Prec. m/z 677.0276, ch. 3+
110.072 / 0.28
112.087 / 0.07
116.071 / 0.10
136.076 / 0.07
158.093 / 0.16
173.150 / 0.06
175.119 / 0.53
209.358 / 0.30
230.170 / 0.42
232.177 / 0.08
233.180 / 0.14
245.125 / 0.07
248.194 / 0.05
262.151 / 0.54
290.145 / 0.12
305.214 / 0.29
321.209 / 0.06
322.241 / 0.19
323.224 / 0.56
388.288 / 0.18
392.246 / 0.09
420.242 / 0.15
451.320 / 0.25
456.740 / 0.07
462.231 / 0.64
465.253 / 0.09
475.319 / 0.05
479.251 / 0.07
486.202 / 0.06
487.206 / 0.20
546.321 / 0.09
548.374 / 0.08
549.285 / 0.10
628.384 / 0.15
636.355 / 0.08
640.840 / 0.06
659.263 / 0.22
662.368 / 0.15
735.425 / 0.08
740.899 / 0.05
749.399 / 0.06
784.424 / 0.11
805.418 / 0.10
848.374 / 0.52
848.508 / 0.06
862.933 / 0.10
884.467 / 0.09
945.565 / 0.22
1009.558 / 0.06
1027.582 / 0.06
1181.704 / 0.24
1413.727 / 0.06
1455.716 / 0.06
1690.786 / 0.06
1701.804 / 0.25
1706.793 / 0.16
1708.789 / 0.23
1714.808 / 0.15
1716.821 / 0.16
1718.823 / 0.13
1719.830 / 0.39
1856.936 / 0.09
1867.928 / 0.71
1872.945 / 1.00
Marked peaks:
ion	m/z
y1 +R	175.119
y2 +S	262.151
y4 +AE	462.231
y8	848.374
y9 2+ +K(+304.21)	640.840
y11 2+ +LS	740.899
y12 2+ +E	805.418
b1 +(+304.21)-D	420.242
b2 +E	549.285
b3 +L	662.368
b4 +S	749.399
b5 +K(+304.21)	1181.704
b9 2+	784.424
b11 2+ +AE	884.467
y1-NH3	158.093
y2-NH3	245.125
a1	392.246
immonium R-NH3	112.087
whole tag	305.214
Peptide: (+304.21)-DELSK(+304.21)PSSDAESR
Confidence: 99%
Modified residues: a TMTpro tag on the N-terminus and a TMTpro tag on K5
Mass error: -0.5 ppm
Matched intensity: 33%
Backbone bonds with an ion: 8 of 12
Species: Homo sapiens
Precursor neutral mass: 2028.061 Da

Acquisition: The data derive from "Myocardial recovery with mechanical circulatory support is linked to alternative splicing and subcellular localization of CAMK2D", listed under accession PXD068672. The material is from Homo sapiens. The study looks for molecular signatures of myocardial recovery after left ventricular assist device (LVAD) support in heart failure. Paired pre- and post-LVAD left ventricular samples from responders and non-responders, plus non-failing control hearts, were profiled by TMTpro quantitative proteomics and phosphoproteomics. Recorded for this sample: material: left ventricular myocardium. Protein cleavage by trypsin. MS used: Q Exactive HF-X. Where isotope peaks gave a fragment's charge, it was converted to its singly charged m/z.